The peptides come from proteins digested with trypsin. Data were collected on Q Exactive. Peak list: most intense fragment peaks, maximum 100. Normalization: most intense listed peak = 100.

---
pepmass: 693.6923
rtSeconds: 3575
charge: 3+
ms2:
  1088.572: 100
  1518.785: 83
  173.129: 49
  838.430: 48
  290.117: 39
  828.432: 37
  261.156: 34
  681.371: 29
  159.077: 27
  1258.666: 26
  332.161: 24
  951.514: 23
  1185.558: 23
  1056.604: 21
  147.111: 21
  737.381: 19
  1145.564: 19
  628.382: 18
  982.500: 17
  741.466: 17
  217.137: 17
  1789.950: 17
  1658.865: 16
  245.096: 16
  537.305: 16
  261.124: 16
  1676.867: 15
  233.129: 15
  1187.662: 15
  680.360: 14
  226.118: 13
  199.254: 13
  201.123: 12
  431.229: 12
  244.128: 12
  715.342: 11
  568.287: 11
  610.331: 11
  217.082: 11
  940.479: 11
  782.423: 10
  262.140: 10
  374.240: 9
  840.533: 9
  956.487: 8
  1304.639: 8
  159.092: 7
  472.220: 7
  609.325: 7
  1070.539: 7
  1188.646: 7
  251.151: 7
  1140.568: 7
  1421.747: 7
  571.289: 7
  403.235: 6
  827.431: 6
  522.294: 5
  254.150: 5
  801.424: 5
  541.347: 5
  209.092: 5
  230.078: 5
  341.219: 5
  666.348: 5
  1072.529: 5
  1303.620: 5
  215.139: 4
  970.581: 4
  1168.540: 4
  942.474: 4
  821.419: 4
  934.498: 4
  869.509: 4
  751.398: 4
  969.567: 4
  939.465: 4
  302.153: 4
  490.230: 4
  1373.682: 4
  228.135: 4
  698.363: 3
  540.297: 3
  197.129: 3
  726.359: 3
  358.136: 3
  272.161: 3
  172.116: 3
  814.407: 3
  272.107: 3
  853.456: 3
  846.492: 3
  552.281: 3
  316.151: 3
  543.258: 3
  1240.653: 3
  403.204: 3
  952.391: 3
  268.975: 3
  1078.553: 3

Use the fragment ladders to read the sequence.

The neutral mass of the precursor (m/z 693.6923, 3+) is 2078.055 Da.

y ladder from the C-terminus, baseline water + proton = 19.018:
y1 147.111: +128.093 = K
y2 261.156: +114.045 = N
y3 374.240: +113.084 = L/I
y4 537.305: +163.065 = Y
y5 666.348: +129.043 = E
y6 737.381: +71.033 = A
y7 838.430: +101.049 = T
y8 951.514: +113.084 = L/I
y9 1088.572: +137.058 = H
y11 1258.666: +170.094 = a gap (could be A + V, or G + L/I, in either order)
y12 1421.747: +163.081 = Y
y13 1518.785: +97.038 = P
y15 1676.867: +158.082 = a gap (could be A + S, or G + T, in either order)
y16 1789.950: +113.083 = L/I
From: last y ion; to: whole peptide (MH+); difference: 289.11 = a gap, left open

b ions read from the N-terminal end; the starting point is a proton (1.007):
b2 159.077: +158.070 = a gap (could be A + S, or G + T, in either order)
b3 290.117: +131.040 = M
b4 403.204: +113.087 = L/I

What the steps support is <gap 158.070>ML<gap 158.082>PY<gap 170.094>HLTAEYLNK; they leave the rest open. L is written for L/I.

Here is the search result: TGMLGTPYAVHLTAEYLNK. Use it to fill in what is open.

158.070: TG, 158.069 by calculation
158.082: GT, 158.069 by calculation
170.094: AV, 170.106 by calculation
The whole peptide comes to 2078.051 Da, against 2078.055 measured.

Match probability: 0.99
Peak annotations: y1 = 147.111; b2 = 159.077; int(LT-H2O) = 197.129; int(LT) = 215.139; int(LN) = 228.135; int(PY-CO) = 233.129; y2-NH3 = 244.128; int(HL) = 251.151; int(LGT-H2O) = 254.150; int(PY) = 261.124; y2 = 261.156; b3-H2O = 272.107; int(LGT) = 272.161; b3 = 290.117; int(GML) = 302.153; int(PYA) = 332.161; y3 = 374.240; b4 = 403.204; int(PYAV) = 431.229; y4 = 537.305; b6-H2O = 543.258; int(PYAVH) = 568.287; y5 = 666.348; int(PYAVHL) = 681.371; b14-H2O++ = 698.363; y6 = 737.381; y13-NH3++ = 751.398; y14-H2O++ = 801.424; y7 = 838.430; y8-NH3 = 934.498; y8 = 951.514; y9 = 1088.572; y11-H2O = 1240.653; y11 = 1258.666; y12 = 1421.747; y13 = 1518.785; y15-H2O = 1658.865; y15 = 1676.867; y16 = 1789.950